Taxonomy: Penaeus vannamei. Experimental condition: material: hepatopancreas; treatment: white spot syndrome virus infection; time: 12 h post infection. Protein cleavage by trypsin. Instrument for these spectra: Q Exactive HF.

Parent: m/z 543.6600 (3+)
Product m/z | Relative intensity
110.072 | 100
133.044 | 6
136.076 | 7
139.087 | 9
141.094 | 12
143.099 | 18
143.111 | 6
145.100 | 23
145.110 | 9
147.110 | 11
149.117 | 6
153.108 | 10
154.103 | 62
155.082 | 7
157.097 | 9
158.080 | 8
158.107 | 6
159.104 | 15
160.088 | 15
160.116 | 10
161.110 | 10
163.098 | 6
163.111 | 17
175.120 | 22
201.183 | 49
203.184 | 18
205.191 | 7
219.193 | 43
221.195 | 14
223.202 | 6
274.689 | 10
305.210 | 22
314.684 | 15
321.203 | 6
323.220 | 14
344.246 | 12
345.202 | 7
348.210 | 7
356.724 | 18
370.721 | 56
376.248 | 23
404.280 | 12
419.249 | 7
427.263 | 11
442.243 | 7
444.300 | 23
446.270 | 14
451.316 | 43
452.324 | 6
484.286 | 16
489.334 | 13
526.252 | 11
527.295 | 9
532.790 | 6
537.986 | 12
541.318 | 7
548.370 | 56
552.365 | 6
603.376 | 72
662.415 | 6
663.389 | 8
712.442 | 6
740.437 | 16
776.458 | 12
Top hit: [iTRAQ8plex]-AINHLNNPK[iTRAQ8plex]
Match probability: 0.99
Could also be: none
Theoretical neutral mass: 1627.9619 Da | Precursor error: -2.3 ppm | Explained intensity: 41% | Bonds covered: 8 of 8 | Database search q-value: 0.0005 | Observed mass: 1627.958 Da | Termini: one end was not made by the enzyme
Ions assigned:
y(1): 451.316
y(2): 548.370
y(2)^2+: 274.689
y(3): 662.415
y(4): 776.458
b(1): 376.248
b(2): 489.334
b(3): 603.376
b(4): 740.437
b(4)^2+: 370.721
b(5)^2+: 427.263
b(6)^2+: 484.286
b(7)-NH3^2+: 532.790
a(4): 712.442
prec-NH3^3+: 537.986
Imm-H: 110.072